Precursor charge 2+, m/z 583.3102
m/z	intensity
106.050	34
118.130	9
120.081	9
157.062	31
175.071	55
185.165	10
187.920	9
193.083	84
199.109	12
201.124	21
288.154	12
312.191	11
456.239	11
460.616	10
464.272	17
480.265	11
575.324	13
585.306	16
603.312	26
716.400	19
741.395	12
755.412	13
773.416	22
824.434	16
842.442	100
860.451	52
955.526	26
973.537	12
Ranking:
- TPIGSFLGSLSS 98%
Modifications: none
Theoretical neutral mass: 1164.6027 Da
Mass error: +2.7 ppm
Intensity explained: 80%
Protein match: acetyl-CoA C-acetyltransferase (Celly_2417, F0RHG8)
Location: 12-23
Precursor neutral mass: 1164.606 Da
Stretches of unproven order: T1-P2, G4-S5
Ions assigned:
842.442  b9-H2O
193.083  y2
175.071  y2-H2O
860.451  b9
106.050  y1
603.312  b6
955.526  b10-H2O
773.416  b8
201.124  internal SL
716.400  b7
585.306  b6-H2O
755.412  b8-H2O
973.537  b10
199.109  b2
288.154  y3-H2O
456.239  b5
312.191  b3
120.081  Imm-F

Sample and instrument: The study covers Cellulophaga lytica and Pseudosulfitobacter pseudonitzschiae. Sample details: material: cells from agar colonies; medium: RMAR agar (1.2% agar). Proteolysis was carried out with trypsin. How were the spectra acquired? On Orbitrap Exploris 480, using HCD.